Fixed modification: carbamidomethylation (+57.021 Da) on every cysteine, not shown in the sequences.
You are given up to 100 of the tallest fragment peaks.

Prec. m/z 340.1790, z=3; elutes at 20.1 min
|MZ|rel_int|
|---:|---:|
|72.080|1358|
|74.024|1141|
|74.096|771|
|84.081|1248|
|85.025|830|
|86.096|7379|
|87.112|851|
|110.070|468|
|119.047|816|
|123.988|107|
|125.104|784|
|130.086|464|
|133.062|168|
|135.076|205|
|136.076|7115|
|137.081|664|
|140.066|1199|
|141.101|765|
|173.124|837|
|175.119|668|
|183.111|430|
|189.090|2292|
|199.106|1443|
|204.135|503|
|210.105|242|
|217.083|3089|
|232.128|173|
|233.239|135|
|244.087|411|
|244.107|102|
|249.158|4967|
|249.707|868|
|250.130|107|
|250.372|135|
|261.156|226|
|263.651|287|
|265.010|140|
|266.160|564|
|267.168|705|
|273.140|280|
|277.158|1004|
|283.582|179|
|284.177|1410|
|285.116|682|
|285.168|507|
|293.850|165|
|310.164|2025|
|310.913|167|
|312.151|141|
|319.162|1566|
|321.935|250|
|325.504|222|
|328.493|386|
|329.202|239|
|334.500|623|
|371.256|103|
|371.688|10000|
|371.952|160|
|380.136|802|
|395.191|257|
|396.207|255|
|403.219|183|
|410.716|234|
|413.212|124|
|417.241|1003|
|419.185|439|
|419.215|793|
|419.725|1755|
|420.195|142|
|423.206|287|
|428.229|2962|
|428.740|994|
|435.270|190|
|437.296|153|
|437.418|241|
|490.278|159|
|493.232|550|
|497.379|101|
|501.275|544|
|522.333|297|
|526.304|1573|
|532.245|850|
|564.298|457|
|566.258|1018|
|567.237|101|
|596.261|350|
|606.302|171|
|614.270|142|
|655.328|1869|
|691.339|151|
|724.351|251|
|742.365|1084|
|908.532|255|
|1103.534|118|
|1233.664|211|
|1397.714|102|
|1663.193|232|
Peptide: YISELEHK, 99%
PTMs: none; Formula: C46H71N11O15; Monoisotopic mass: 1017.5131 Da; Matched intensity: 58%; Bonds covered: 6 of 7; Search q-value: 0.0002; Neutral mass: 1017.515 Da; Order not shown by the fragments: H7-K8
Peak identities:
371.69: y6++
86.10: L/I immonium
136.08: Y immonium
249.16: a2
217.08: int SE
428.23: y7++
655.33: y5
419.73: y7-NH3++
526.30: y4
284.18: y2
84.08: K-NH3 immonium
742.37: y6
277.16: b2
137.08: Y immonium M+1
334.50: precursor-NH3+++
266.16: y2-H2O
493.23: b4
110.07: H immonium
130.09: y1-NH3
263.65: y4++
724.35: y6-H2O
606.30: b5
413.21: y3

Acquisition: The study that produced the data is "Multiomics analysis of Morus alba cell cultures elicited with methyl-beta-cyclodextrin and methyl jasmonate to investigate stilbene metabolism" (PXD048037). Species sampled: Morus alba. The digest was prepared with trypsin. Acquisition: CID on 6550 iFunnel Q-TOF LC/MS.